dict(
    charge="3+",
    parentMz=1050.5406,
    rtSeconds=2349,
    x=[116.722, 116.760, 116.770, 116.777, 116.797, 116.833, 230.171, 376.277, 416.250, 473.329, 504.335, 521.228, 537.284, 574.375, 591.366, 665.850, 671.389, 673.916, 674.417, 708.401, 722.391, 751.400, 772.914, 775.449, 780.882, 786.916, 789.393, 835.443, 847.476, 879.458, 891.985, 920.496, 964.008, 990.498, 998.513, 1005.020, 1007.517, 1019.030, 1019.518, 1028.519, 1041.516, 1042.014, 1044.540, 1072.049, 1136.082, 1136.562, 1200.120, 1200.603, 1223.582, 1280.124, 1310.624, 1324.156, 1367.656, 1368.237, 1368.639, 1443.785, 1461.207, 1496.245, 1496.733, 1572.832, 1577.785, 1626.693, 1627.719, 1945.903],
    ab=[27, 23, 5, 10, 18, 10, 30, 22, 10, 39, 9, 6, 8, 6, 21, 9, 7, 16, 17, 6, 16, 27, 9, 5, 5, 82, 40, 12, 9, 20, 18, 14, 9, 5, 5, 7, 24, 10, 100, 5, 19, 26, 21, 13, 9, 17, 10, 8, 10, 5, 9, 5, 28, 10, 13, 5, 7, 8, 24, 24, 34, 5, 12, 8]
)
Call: (tmt)-WSSTRPEVASIEPLGSSEQQC(cam)SQK(tmt) [99%]
Modified residues: a TMT 6/10/11-plex tag on the N-terminus, carbamidomethylation on C21 and a TMT 6/10/11-plex tag on K24; Elemental formula: C128[13C]8H219N35[15N]2O46S; Theoretical neutral mass: 3148.5865 Da; Precursor error: +4.3 ppm; Matched intensity: 55%; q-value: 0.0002; Source protein: Nuclear pore membrane glycoprotein 210 (Nup210, P11654); Neutral mass: 3148.600 Da; Order not shown by the fragments: S3-E7, V8-S10
Ion assignments: 230.171 [cleaved tag]; 376.277 [y1]; 416.250 [b1]; 504.335 [y2]; 537.284 [b7^2]; 591.366 [y3]; 665.850 [b10^2]; 722.391 [b11^2]; 751.400 [y4]; 780.882 [y12-NH3^2]; 786.916 [b12^2]; 789.393 [y12^2]; 835.443 [b13^2]; 879.458 [y5]; 891.985 [b14^2]; 920.496 [b15^2]; 964.008 [b16^2]; 990.498 [y6-NH3]; 998.513 [b17-H2O^2]; 1007.517 [y6]; 1044.540 [p-H2O^3]; 1072.049 [b18^2]; 1136.082 [b19^2]; 1136.562 [y7]; 1200.120 [b20^2]; 1223.582 [y8]; 1280.124 [b21^2]; 1310.624 [y9]; 1324.156 [y22^2]; 1367.656 [y10]; 1443.785 [b11]; 1572.832 [b12]; 1577.785 [y12]

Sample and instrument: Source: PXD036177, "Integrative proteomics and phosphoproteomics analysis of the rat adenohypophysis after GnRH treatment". Species of origin: Rattus norvegicus. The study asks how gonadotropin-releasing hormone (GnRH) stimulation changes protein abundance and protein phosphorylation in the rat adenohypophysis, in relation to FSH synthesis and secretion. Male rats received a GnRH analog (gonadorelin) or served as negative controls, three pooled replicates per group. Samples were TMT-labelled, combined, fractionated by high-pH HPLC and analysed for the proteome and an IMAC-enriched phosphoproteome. Conditions of this sample: material: adenohypophysis; multiplexed conditions: negative control and GnRH (gonadorelin) treated. The peptides come from proteins digested with trypsin. The spectra come from Q Exactive HF, and fragmentation was by HCD.